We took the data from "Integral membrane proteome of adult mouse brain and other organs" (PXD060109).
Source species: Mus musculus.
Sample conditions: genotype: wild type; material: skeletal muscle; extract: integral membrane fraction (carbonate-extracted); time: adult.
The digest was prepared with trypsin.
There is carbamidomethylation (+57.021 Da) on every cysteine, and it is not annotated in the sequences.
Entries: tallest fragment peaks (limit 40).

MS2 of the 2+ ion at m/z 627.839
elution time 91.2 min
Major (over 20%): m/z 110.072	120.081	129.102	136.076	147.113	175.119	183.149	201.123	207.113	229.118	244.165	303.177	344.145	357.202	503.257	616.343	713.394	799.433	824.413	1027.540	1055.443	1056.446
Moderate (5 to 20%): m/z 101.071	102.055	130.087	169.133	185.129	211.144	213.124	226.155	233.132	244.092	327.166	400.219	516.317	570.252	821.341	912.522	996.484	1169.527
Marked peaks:
mz,ion
147.113,y1
244.165,y2
213.124,b2
327.166,b3
570.252,b6
129.102,y1-H2O
130.087,y1-NH3
226.155,y2-H2O
185.129,a2
101.071,imm. Q
102.055,imm. E
Hits:
- [Formyl]-ALNEGGLQSIPK (confidence 0.40)
Observed mass: 1253.663 Da